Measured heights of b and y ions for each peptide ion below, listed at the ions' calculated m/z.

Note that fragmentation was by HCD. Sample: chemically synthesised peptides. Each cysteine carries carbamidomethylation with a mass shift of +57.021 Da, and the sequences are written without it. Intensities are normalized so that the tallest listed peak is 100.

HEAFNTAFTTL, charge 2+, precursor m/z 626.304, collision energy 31
132.102 12 y1
233.150 59 y2
267.109 27 b2
334.197 8 y3
338.146 13 b3
350.656 16 b6^2
386.175 14 b7^2
485.214 14 b4
510.233 8 b9^2
599.257 21 b5
700.305 42 b6
771.342 100 b7
918.410 44 b8
1019.458 14 b9

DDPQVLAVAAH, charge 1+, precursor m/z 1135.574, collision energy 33
156.077 57 y1
227.114 27 y2
298.151 46 y3
328.114 5 b3
397.219 38 y4
456.173 66 b4
468.257 33 y5
555.241 100 b5
581.341 23 y6
668.325 59 b6
680.409 6 y7
739.362 88 b7
838.430 36 b8
905.520 33 y9
909.468 16 b9
980.505 5 b10
1020.547 2 y10

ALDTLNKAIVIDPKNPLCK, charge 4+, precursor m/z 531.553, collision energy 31
147.113 11 y1
185.128 26 b2
300.155 7 b3
307.143 9 y2
380.213 2 y6^2
401.203 8 b4
414.235 1 b8^2
420.228 2 y3
428.739 100 y7^2
486.253 5 y8^2
499.294 2 y13^3
514.287 5 b5
517.280 12 y4
520.311 2 b10^2
537.308 5 y14^3
542.795 14 y9^2
575.003 4 y15^3
592.329 35 y10^2
608.685 6 y16^3
631.323 17 y5
647.028 9 y17^3
648.871 18 y11^2
684.389 34 y12^2
684.722 3 y18^3
748.437 9 y13^2
756.425 8 b7
759.418 5 y6
805.458 10 y14^2
827.462 12 b8
856.471 21 y7
862.000 3 y15^2
940.546 5 b9
971.498 8 y8
1039.615 3 b10
1084.582 4 y9